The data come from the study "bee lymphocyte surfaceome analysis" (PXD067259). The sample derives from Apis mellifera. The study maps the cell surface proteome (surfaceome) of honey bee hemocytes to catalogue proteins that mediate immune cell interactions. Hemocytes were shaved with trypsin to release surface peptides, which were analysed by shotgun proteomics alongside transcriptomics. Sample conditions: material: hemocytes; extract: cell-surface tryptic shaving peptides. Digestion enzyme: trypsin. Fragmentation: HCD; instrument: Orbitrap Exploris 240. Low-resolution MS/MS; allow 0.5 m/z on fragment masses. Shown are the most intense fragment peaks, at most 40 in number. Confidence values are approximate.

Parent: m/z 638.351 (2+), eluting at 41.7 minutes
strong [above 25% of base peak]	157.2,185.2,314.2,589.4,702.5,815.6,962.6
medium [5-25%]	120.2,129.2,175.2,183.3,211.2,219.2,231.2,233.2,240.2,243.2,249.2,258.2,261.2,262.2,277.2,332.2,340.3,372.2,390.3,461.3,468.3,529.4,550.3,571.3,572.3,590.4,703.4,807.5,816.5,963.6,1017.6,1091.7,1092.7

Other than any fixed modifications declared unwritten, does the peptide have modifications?
None to report.

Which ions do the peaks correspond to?
imm(F) (120.2) | a2 (157.2) | y1 (175.2) | b2 (185.2) | y2 (262.2) | b3 (314.2) | b4 (461.3) | y5-H2O (571.3) | y5-NH3 (572.3) | y5 (589.4) | y5 13C (590.4) | y6 (702.5) | y6 13C (703.4) | y7 (815.6) | y7 13C (816.5) | y8 (962.6) | y8 13C (963.6) | y9 (1091.7) | y9 13C (1092.7)

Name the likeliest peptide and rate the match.
ALEFLLPTESR
Estimated probability: 0.99

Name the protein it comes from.
peptidylprolyl isomerase (LOC550701, A0A7M7MQV9), residues 206 to 216.